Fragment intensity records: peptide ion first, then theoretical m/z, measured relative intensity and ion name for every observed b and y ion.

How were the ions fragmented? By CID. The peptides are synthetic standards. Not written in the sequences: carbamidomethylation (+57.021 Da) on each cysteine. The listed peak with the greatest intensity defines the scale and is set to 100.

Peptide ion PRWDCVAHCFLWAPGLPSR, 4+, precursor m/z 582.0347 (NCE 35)
175.119 1 y(1)
180.106 1 y(3)²⁺
254.161 1 b(2)
262.151 1 y(2)
265.158 1 y(5)²⁺
278.137 1 b(4)²⁺
313.685 55 y(6)²⁺
341.492 1 b(8)³⁺
349.203 6 y(7)²⁺
358.153 1 b(5)²⁺
359.204 12 y(3)
407.687 1 b(6)²⁺
440.240 1 b(3)
442.243 2 y(8)²⁺
443.205 1 b(7)²⁺
472.288 4 y(4)
480.912 1 y(12)³⁺
481.553 2 b(11)³⁺
504.591 2 y(13)³⁺
529.309 11 y(5)
537.614 2 y(14)³⁺
543.580 15 b(12)³⁺
555.267 2 b(4)
567.259 58 b(13)³⁺
572.319 13 y(10)²⁺
590.957 1 y(15)³⁺
591.750 1 b(9)²⁺
599.610 1 b(14)³⁺
618.617 2 b(15)³⁺
626.362 40 y(6)
656.312 14 b(16)³⁺
665.284 4 b(10)²⁺
691.326 3 y(17)³⁺
697.399 2 y(7)
715.298 1 b(5)
717.673 1 b(18)³⁺
720.864 1 y(12)²⁺
721.826 12 b(11)²⁺
743.360 2 y(18)³⁺
756.382 6 y(13)²⁺
805.917 1 y(14)²⁺
814.866 31 b(12)²⁺
850.385 100 b(13)²⁺
883.478 1 y(8)
885.404 1 b(7)
898.911 1 b(14)²⁺
927.422 6 b(15)²⁺
943.445 1 y(16)²⁺
983.964 1 b(16)²⁺
1022.463 1 b(8)
1032.490 1 b(17)²⁺

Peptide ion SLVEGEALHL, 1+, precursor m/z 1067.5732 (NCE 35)
300.192 1 b(3)
382.245 6 y(3)
429.234 1 b(4)
453.282 10 y(4)
486.256 2 b(5)
582.325 2 y(5)
615.298 2 b(6)
639.346 15 y(6)
686.336 17 b(7)
768.389 8 y(7)
799.420 21 b(8)
867.457 8 y(8)
936.479 100 b(9)
980.541 1 y(9)

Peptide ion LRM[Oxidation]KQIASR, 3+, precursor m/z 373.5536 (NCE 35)
131.579 1 y(2)²⁺
167.098 1 y(3)²⁺
175.119 38 y(1)
209.118 4 b(3)²⁺
262.151 44 y(2)
270.192 11 b(2)
273.165 21 b(4)²⁺
287.669 16 y(5)²⁺
333.188 95 y(3)
337.194 44 b(5)²⁺
393.736 24 b(6)²⁺
417.228 11 b(3)
425.234 16 y(7)²⁺
446.272 100 y(4)
503.285 34 y(8)²⁺
545.323 47 b(4)
574.331 14 y(5)
673.381 4 b(5)
702.426 3 y(6)
857.503 1 b(7)

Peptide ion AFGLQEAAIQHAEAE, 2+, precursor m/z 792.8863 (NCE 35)
276.134 5 b(3)
348.140 1 y(3)
389.218 4 b(4)
399.193 1 y(7)²⁺
419.177 2 y(4)
434.712 1 y(8)²⁺
470.230 1 y(9)²⁺
517.277 6 b(5)
556.236 18 y(5)
583.801 6 b(11)²⁺
598.781 4 y(11)²⁺
619.320 9 b(12)²⁺
646.320 13 b(6)
655.323 5 y(12)²⁺
683.833 100 y(13)²⁺
683.841 100 b(13)²⁺
684.295 100 y(6)
717.357 13 b(7)
719.360 61 b(14)²⁺
757.368 2 y(14)²⁺
788.394 1 b(8)
797.379 2 y(7)
868.416 25 y(8)
901.478 21 b(9)
939.453 22 y(9)
1029.536 11 b(10)
1068.496 20 y(10)
1166.595 6 b(11)
1196.554 15 y(11)
1237.632 8 b(12)
1309.638 1 y(12)
1366.660 24 y(13)
1366.675 24 b(13)
1437.712 1 b(14)

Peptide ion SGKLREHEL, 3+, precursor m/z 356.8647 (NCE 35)
132.102 7 y(1)
145.061 1 b(2)
193.624 1 b(4)²⁺
261.145 6 y(2)
264.127 1 y(4)²⁺
273.156 1 b(3)
336.195 1 b(6)²⁺
342.177 6 y(5)²⁺
386.240 3 b(4)
398.203 1 y(3)
398.719 5 y(6)²⁺
404.725 70 b(7)²⁺
462.767 14 y(7)²⁺
469.246 100 b(8)²⁺
491.277 16 y(8)²⁺
542.341 1 b(5)
671.383 1 b(6)
796.431 1 y(6)
808.442 1 b(7)

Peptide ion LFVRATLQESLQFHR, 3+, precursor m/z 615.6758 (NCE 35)
175.119 7 y(1)
230.127 2 y(3)²⁺
261.160 10 b(2)
294.156 6 y(4)²⁺
294.187 6 b(5)²⁺
312.178 18 y(2)
344.711 5 b(6)²⁺
350.698 6 y(5)²⁺
360.228 3 b(3)
394.214 24 y(6)²⁺
459.246 66 y(3)
465.282 20 b(8)²⁺
516.329 17 b(4)
522.765 9 y(8)²⁺
529.803 24 b(9)²⁺
573.319 25 b(10)²⁺
579.307 14 y(9)²⁺
587.305 100 y(4)
587.366 100 b(5)
629.831 2 y(10)²⁺
629.861 2 b(11)²⁺
665.349 2 y(11)²⁺
688.414 19 b(6)
693.891 5 b(12)²⁺
700.389 38 y(5)
743.400 13 y(12)²⁺
767.425 9 b(13)²⁺
787.421 43 y(6)
792.934 46 y(13)²⁺
801.498 37 b(7)
835.954 22 b(14)²⁺
866.468 20 y(14)²⁺
916.464 36 y(7)
929.557 26 b(8)
1044.522 7 y(8)
1058.599 25 b(9)
1145.631 8 b(10)
1157.606 1 y(9)
1258.654 5 y(10)
1258.715 5 b(11)
1386.774 2 b(12)
1533.842 2 b(13)

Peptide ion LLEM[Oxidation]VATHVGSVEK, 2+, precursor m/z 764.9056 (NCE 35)
227.175 6 b(2)
276.155 12 y(2)
356.218 6 b(3)
375.224 5 y(3)
378.206 1 y(7)²⁺
428.730 4 y(8)²⁺
456.236 2 b(8)²⁺
462.256 12 y(4)
464.248 2 y(9)²⁺
503.253 10 b(4)
519.277 51 y(5)
534.281 2 b(10)²⁺
587.300 26 y(11)²⁺
602.322 13 b(5)
618.346 39 y(6)
627.332 5 b(12)²⁺
651.822 58 y(12)²⁺
673.359 8 b(6)
691.853 3 b(13)²⁺
708.364 23 y(13)²⁺
755.405 98 y(7)
774.407 1 b(7)
856.452 61 y(8)
911.466 16 b(8)
927.489 100 y(9)
1010.534 33 b(9)
1026.558 32 y(10)
1067.555 14 b(10)
1154.587 9 b(11)
1173.593 13 y(11)
1253.656 10 b(12)
1302.636 9 y(12)
1382.698 19 b(13)
1415.720 1 y(13)

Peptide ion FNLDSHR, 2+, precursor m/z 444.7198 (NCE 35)
175.119 6 y(1)
257.622 1 y(4)²⁺
262.119 75 b(2)
312.178 5 y(2)
314.164 8 y(5)²⁺
371.186 27 y(6)²⁺
375.203 12 b(3)
399.210 29 y(3)
490.230 9 b(4)
514.237 64 y(4)
577.262 1 b(5)
627.321 100 y(5)
714.321 5 b(6)
741.364 9 y(6)

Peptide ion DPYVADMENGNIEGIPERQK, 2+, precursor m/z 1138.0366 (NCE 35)
376.150 5 b(3)
431.272 12 y(3)
475.219 8 b(4)
546.256 12 b(5)
560.315 1 y(4)
592.325 1 y(10)²⁺
657.368 100 y(5)
661.283 8 b(6)
677.857 1 y(12)²⁺
742.379 2 y(13)²⁺
770.452 4 y(6)
792.323 6 b(7)
807.899 13 y(14)²⁺
827.473 36 y(7)
865.412 4 y(15)²⁺
900.931 5 y(16)²⁺
921.366 8 b(8)
956.516 20 y(8)
1000.955 2 b(18)²⁺
1031.997 28 y(18)²⁺
1035.409 3 b(9)
1064.984 3 b(19)²⁺
1069.600 6 y(9)
1092.430 5 b(10)
1183.643 3 y(10)
1206.473 3 b(11)
1240.664 9 y(11)
1319.557 5 b(12)
1354.707 17 y(12)
1448.600 6 b(13)
1483.750 6 y(13)
1505.621 7 b(14)
1614.790 19 y(14)
1618.705 17 b(15)
1729.817 6 y(15)
1800.854 7 y(16)
1844.801 1 b(17)

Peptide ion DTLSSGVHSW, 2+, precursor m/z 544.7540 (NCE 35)
205.097 3 y(1)
217.082 15 b(2)
292.129 7 y(2)
293.143 1 y(5)²⁺
330.166 12 b(3)
380.175 1 y(7)²⁺
399.193 8 b(8)²⁺
417.198 21 b(4)
429.188 35 y(3)
436.717 26 y(8)²⁺
442.709 1 b(9)²⁺
487.241 5 y(9)²⁺
504.230 5 b(5)
528.257 11 y(4)
561.251 3 b(6)
585.278 35 y(5)
660.320 16 b(7)
672.310 43 y(6)
759.342 100 y(7)
797.379 7 b(8)
872.426 38 y(8)
884.411 5 b(9)

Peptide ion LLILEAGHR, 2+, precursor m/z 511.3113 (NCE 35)
175.119 14 y(1)
227.175 53 b(2)
285.143 1 y(5)²⁺
312.178 14 y(2)
340.259 19 b(3)
341.685 13 y(6)²⁺
369.199 17 y(3)
398.227 100 y(7)²⁺
424.255 69 b(8)²⁺
440.236 28 y(4)
453.344 11 b(4)
454.769 20 y(8)²⁺
569.279 32 y(5)
582.386 2 b(5)
653.423 5 b(6)
682.363 51 y(6)
710.445 9 b(7)
795.447 59 y(7)
847.504 13 b(8)